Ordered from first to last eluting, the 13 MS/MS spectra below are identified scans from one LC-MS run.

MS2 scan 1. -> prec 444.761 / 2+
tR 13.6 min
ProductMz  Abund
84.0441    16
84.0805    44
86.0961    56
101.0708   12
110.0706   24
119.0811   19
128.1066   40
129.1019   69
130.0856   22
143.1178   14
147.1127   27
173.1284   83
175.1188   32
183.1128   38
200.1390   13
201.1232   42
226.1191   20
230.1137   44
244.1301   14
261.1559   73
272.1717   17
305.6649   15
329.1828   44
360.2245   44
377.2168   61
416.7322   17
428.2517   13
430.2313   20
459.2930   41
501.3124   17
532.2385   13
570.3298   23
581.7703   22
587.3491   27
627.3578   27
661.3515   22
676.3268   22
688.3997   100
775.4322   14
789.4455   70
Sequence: VTTQVVNK - 0.99
Calculated monoisotopic mass: 887.5076 Da; Backbone bonds with an ion: 7 of 7; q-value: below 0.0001
Peaks accounted for:
84.0441: imm(Q-NH3)
84.0805: imm(K-NH3)
101.0708: imm(Q)
129.1019: y1-H2O+
130.0856: y1-NH3+
147.1127: y1+
173.1284: a2+
183.1128: b2-H2O+
201.1232: b2+
230.1137: internal TQ
244.1301: y2-NH3+
261.1559: y2+
329.1828: internal TQV
360.2245: y3+
428.2517: internal TQVV
430.2313: b4+
459.2930: y4+
570.3298: y5-NH3+
587.3491: y5+
688.3997: y6+
789.4455: y7+

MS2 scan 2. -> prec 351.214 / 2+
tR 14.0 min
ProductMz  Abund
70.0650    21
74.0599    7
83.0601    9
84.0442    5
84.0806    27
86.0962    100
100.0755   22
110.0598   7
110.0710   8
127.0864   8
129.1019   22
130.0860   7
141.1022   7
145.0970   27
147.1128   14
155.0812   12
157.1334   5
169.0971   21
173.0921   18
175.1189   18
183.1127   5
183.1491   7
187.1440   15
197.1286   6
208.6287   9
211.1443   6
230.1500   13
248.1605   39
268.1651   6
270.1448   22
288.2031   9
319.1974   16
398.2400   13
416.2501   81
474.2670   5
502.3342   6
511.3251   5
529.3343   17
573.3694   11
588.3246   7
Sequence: ATLPATK - 0.99
Calculated monoisotopic mass: 700.4119 Da; Backbone bonds with an ion: 5 of 6; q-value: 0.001
Peaks accounted for:
70.0650: imm(P)
74.0599: imm(T)
84.0806: imm(K-NH3)
86.0962: imm(L/I)
129.1019: y1-H2O+
130.0860: y1-NH3+
141.1022: internal PA-CO
145.0970: a2+
147.1128: y1+
155.0812: b2-H2O+
169.0971: internal PA
173.0921: b2+
183.1491: internal LP-CO
208.6287: y4++
211.1443: internal LP
230.1500: y2-H2O+
248.1605: y2+
268.1651: b3-H2O+
270.1448: internal PAT
319.1974: y3+
398.2400: y4-H2O+
416.2501: y4+
511.3251: y5-H2O+
529.3343: y5+

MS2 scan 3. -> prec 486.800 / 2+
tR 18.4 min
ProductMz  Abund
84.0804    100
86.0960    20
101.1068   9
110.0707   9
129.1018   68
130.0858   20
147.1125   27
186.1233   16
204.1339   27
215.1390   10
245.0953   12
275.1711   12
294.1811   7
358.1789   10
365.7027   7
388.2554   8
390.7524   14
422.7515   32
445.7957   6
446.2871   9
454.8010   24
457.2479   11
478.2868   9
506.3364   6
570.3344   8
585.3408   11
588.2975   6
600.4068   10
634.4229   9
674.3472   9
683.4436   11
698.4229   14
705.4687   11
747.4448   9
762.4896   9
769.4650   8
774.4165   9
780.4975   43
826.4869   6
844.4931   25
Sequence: KPM[Oxidation]IVLAGK - 0.99
Calculated monoisotopic mass: 971.5838 Da; Backbone bonds with an ion: 7 of 8; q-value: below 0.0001
Peaks accounted for:
84.0804: imm(K-NH3)
86.0960: imm(L/I)
101.1068: a1+
129.1018: y1-H2O+
130.0858: y1-NH3+
147.1125: y1+
186.1233: y2-H2O+
204.1339: y2+
275.1711: y3+
358.1789: internal PM[Oxidation]I
388.2554: y4+
390.7524: y8-CH4SO++
422.7515: y8++
454.8010: prec-CH4SO++
457.2479: internal PM[Oxidation]IV
478.2868: prec-NH3++
570.3344: internal PM[Oxidation]IVL
585.3408: b5+
600.4068: y6+
683.4436: y7-CH4SO+
698.4229: b6+
705.4687: b7-CH4SO+
747.4448: y7+
762.4896: b8-CH4SO+
769.4650: b7+
780.4975: y8-CH4SO+
826.4869: b8+
844.4931: y8+

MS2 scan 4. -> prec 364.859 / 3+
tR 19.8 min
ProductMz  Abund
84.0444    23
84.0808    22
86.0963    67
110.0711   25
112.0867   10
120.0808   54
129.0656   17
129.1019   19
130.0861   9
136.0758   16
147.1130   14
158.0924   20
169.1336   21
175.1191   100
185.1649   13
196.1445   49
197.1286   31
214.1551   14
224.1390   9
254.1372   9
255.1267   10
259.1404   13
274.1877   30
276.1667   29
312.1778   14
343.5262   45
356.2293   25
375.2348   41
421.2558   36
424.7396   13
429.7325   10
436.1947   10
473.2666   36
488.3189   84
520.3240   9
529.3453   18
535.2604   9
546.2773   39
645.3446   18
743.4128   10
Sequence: M[Oxidation]PGRDVFVR - 0.99
Calculated monoisotopic mass: 1091.5546 Da; Backbone bonds with an ion: 6 of 8; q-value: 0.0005
Peaks accounted for:
112.0867: imm(R-NH3)
120.0808: imm(F)
158.0924: y1-NH3+
175.1191: y1+
274.1877: y2+
343.5262: prec-CH4SO+++
421.2558: y3+
424.7396: y7++
473.2666: y8++
520.3240: y4+

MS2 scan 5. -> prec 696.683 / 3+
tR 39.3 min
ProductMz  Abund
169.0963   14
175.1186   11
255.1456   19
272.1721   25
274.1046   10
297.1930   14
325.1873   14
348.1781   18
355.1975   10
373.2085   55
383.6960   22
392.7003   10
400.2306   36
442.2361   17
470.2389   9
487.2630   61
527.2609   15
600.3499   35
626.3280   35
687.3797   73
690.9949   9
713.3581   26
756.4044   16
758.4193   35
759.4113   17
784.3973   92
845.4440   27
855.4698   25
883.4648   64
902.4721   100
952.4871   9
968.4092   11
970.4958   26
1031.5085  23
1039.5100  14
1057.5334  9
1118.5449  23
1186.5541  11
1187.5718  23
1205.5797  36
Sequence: RSPEGVSAVSSEGSASLSGAPR - 0.99
Calculated monoisotopic mass: 2087.0243 Da; Backbone bonds with an ion: 17 of 21; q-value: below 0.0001
Peaks accounted for:
169.0963: internal AP
175.1186: y1+
255.1456: y2-NH3+
272.1721: y2+
274.1046: internal SEG
348.1781: b7-H2O++
383.6960: b8-H2O++
392.7003: b8++
400.2306: y4+
442.2361: b9++
470.2389: b4+
487.2630: y5+
527.2609: b5+
600.3499: y6+
626.3280: b6+
687.3797: y7+
713.3581: b7+
756.4044: a8+
758.4193: y8+
784.3973: b8+
845.4440: y9+
855.4698: a9+
883.4648: b9+
902.4721: y10+
952.4871: b10-H2O+
970.4958: b10+
1031.5085: y11+
1039.5100: b11-H2O+
1057.5334: b11+
1118.5449: y12+
1187.5718: y13-H2O+
1205.5797: y13+

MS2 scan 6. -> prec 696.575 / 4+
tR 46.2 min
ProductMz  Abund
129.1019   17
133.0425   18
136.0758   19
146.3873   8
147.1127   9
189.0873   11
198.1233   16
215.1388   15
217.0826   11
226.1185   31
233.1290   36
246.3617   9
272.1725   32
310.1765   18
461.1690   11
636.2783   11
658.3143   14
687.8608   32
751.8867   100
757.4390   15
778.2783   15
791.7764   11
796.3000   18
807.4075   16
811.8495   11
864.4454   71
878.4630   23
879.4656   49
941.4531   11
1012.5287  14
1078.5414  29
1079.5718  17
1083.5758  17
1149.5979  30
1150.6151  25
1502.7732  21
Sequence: QGYESAC[Carbamidomethyl]PYPQPQQHAQQYLHPR - 0.90
Calculated monoisotopic mass: 2782.2670 Da; Backbone bonds with an ion: 6 of 22; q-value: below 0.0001
Peaks accounted for:
133.0425: imm(C(cam))
136.0758: imm(Y)
189.0873: internal ES-CO
198.1233: internal PQ-CO
217.0826: internal ES
226.1185: internal PQ
272.1725: y2+
461.1690: b4-NH3+
751.8867: y12++
778.2783: b7-H2O+
796.3000: b7+
807.4075: y13-NH3++
864.4454: y14++
1012.5287: y8+
1149.5979: y9+
1502.7732: y12+

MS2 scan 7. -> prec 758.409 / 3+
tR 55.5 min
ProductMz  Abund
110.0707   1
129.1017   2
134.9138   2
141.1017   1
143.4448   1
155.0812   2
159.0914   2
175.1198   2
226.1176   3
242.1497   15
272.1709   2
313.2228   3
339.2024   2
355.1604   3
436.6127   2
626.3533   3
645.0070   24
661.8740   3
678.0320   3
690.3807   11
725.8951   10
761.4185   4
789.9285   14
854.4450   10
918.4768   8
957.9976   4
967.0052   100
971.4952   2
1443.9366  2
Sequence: AGIVPGAEGAAGAAGSPGAAALQRPR - 0.90
Calculated monoisotopic mass: 2272.2036 Da; Backbone bonds with an ion: 12 of 25; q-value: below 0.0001
Peaks accounted for:
155.0812: internal PG
175.1198: y1+
226.1176: internal PGA
242.1497: b3+
272.1709: y2+
355.1604: internal PGAE
626.3533: y13++
661.8740: y14++
678.0320: y23+++
690.3807: y15++
725.8951: y16++
761.4185: y17++
789.9285: y18++
854.4450: y19++
918.4768: y21++
957.9976: y22-H2O++
967.0052: y22++

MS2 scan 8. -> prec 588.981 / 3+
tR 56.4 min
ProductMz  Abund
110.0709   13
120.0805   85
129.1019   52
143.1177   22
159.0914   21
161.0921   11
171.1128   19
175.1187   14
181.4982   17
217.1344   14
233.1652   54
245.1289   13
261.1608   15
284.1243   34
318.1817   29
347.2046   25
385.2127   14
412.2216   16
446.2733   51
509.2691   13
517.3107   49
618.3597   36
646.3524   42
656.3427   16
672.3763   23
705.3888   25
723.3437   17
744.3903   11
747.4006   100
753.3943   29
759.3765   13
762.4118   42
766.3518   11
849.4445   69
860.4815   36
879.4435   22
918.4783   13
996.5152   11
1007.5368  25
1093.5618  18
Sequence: LFKPGEPFSGSTAVATR - 0.99
Calculated monoisotopic mass: 1763.9206 Da; Backbone bonds with an ion: 11 of 16; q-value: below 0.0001
Peaks accounted for:
120.0805: imm(F)
143.1177: internal AV-CO
171.1128: internal AV
175.1187: y1+
217.1344: internal PF-CO
233.1652: a2+
245.1289: internal PF
261.1608: b2+
284.1243: internal PGE
347.2046: y3+
385.2127: b7++
412.2216: internal KPGE
446.2733: y4+
517.3107: y5+
618.3597: y6+
672.3763: b6+
705.3888: y7+
762.4118: y8+
849.4445: y9+
996.5152: y10+
1093.5618: y11+

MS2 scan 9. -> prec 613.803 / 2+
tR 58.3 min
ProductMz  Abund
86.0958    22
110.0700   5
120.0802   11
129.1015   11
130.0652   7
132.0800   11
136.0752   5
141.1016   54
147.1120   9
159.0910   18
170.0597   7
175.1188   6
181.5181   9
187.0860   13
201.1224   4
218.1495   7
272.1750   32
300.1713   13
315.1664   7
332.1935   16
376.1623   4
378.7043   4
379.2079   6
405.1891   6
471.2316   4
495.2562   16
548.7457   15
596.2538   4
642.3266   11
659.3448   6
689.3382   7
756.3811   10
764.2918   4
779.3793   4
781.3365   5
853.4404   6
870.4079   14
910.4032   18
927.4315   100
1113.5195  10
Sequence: LWGNNFYNAK - 0.99
Calculated monoisotopic mass: 1225.5880 Da; Backbone bonds with an ion: 9 of 9; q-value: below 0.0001
Peaks accounted for:
86.0958: imm(L/I)
120.0802: imm(F)
129.1015: y1-H2O+
136.0752: imm(Y)
147.1120: y1+
159.0910: imm(W)
201.1224: y2-NH3+
218.1495: y2+
272.1750: a2+
300.1713: b2+
315.1664: y3-NH3+
332.1935: y3+
376.1623: internal NNF
471.2316: b4+
495.2562: y4+
548.7457: y9-NH3++
642.3266: y5+
756.3811: y6+
870.4079: y7+
910.4032: y8-NH3+
927.4315: y8+
1113.5195: y9+

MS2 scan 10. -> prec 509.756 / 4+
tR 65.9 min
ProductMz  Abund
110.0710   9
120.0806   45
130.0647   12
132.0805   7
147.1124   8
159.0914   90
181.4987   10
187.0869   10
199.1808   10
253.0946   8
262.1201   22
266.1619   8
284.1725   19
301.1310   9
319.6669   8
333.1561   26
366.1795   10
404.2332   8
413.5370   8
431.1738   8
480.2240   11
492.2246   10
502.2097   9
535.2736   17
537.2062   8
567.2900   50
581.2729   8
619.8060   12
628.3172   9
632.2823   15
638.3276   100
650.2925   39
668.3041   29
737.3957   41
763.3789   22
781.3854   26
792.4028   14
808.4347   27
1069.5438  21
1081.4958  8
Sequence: IDHNTSLWGGFAVAGPEHK - 0.99
Calculated monoisotopic mass: 2034.9912 Da; Backbone bonds with an ion: 12 of 18; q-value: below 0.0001
Peaks accounted for:
110.0710: imm(H)
120.0806: imm(F)
147.1124: y1+
159.0914: imm(W)
253.0946: internal DH
262.1201: internal GGF
266.1619: y2-H2O+
284.1725: y2+
301.1310: internal WGG
319.6669: y6++
333.1561: internal GGFA
366.1795: b3+
480.2240: b4+
535.2736: y11++
567.2900: y5+
581.2729: b5+
619.8060: y12-NH3++
628.3172: y12++
638.3276: y6+
650.2925: b6-H2O+
668.3041: b6+
737.3957: y7+
763.3789: b7-H2O+
781.3854: b7+
808.4347: y8+
1069.5438: y11+

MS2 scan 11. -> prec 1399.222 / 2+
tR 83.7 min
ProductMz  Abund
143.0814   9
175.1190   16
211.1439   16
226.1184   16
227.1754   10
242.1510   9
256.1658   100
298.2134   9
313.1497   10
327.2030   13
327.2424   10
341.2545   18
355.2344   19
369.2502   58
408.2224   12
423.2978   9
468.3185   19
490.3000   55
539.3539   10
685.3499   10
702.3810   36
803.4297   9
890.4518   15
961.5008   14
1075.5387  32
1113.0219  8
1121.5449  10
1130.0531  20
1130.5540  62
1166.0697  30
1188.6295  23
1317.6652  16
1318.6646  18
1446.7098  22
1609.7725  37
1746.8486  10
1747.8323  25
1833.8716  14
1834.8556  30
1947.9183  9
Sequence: AALLVAPQSLSHYEEINASTPDTTLR - 0.99
Calculated monoisotopic mass: 2796.4294 Da; Backbone bonds with an ion: 18 of 25; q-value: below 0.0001
Peaks accounted for:
143.0814: b2+
175.1190: y1+
226.1184: internal PQ
227.1754: internal LL
256.1658: b3+
298.2134: internal ALL
313.1497: internal PQS
341.2545: a4+
369.2502: b4+
468.3185: b5+
490.3000: y4+
539.3539: b6+
685.3499: y6-NH3+
702.3810: y6+
803.4297: y7+
890.4518: y8+
961.5008: y9+
1075.5387: y10+
1121.5449: y20-NH3++
1130.0531: y20++
1188.6295: y11+
1317.6652: y12+
1318.6646: y12+ iso1
1446.7098: y13+
1609.7725: y14+
1746.8486: y15+
1833.8716: y16+

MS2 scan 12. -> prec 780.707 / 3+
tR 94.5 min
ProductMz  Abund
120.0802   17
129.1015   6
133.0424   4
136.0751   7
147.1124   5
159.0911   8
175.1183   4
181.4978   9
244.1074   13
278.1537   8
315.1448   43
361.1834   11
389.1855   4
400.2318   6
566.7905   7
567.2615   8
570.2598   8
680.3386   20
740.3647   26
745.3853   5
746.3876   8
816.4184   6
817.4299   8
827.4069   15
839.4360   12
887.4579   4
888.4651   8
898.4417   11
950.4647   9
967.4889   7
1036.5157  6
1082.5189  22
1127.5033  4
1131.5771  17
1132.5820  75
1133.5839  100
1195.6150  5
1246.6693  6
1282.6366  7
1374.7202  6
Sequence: SGHAVDIFAC[Carbamidomethyl]SLDQVGLYEMK - 0.99
Calculated monoisotopic mass: 2339.0926 Da; Backbone bonds with an ion: 12 of 20; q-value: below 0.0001
Peaks accounted for:
120.0802: imm(F)
129.1015: y1-H2O+
133.0424: imm(C(cam))
136.0751: imm(Y)
147.1124: y1+
278.1537: y2+
389.1855: y3-H2O+
570.2598: y4+
680.3386: b7+
740.3647: y6+
827.4069: b8+
839.4360: y7+
898.4417: b9+
950.4647: y8-NH3+
967.4889: y8+
1082.5189: y9+
1127.5033: b11-H2O+
1195.6150: y10+
1282.6366: y11+
Probable second peptide in the scan: WGALPFAAGVIDGER, 2+, precursor 779.91. Ions: y1+ 175.1183, b2+ 244.1074, b3+ 315.1448, y3+ 361.1834, y7+ 745.3853, y8+ 816.4184, y9+ 887.4579, y11+ 1131.5771

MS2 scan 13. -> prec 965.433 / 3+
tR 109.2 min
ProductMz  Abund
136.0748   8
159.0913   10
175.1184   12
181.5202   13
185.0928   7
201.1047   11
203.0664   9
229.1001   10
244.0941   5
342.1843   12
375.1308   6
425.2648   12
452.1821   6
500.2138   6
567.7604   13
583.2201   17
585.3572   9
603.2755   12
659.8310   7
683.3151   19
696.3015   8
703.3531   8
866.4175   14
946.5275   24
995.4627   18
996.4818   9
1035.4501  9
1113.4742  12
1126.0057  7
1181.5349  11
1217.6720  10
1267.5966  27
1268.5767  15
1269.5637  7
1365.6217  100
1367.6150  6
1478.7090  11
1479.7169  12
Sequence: SDTPMLYAYMNELPSWEYYDLHR - 0.90
Calculated monoisotopic mass: 2893.2728 Da; Backbone bonds with an ion: 10 of 22; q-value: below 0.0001
Peaks accounted for:
136.0748: imm(Y)
159.0913: imm(W)
175.1184: y1+
185.0928: internal PS
201.1047: internal PM-CO
203.0664: b2+
229.1001: internal PM
244.0941: internal NE
342.1843: internal PML
375.1308: internal MNE
425.2648: y3+
500.2138: internal PSWE
683.3151: y10++
703.3531: y5+
866.4175: y6+
995.4627: y7+
1035.4501: y16-NH3++
1181.5349: y8+
1268.5767: y9+
1365.6217: y10+
1478.7090: y11+
1479.7169: y11+ iso1

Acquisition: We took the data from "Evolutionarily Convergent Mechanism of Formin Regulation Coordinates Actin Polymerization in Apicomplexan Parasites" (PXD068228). The biological material was derived from Toxoplasma gondii ME49. Conditions of this sample: strain: ME49; extract: in-gel tryptic digest. Protein cleavage by trypsin. Tandem mass spectra were obtained on Orbitrap Eclipse.